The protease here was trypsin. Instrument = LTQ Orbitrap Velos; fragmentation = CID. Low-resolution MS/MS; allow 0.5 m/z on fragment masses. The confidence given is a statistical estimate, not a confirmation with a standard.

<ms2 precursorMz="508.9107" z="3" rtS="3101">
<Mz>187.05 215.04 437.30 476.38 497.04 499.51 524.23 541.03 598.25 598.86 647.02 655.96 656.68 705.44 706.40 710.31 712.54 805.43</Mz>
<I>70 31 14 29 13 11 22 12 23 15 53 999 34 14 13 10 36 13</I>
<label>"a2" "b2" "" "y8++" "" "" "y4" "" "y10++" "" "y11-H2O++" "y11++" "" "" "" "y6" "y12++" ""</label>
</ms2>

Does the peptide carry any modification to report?
No modifications to list.

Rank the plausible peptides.
TIDDELKDASFDR
Conf.: secure, 99%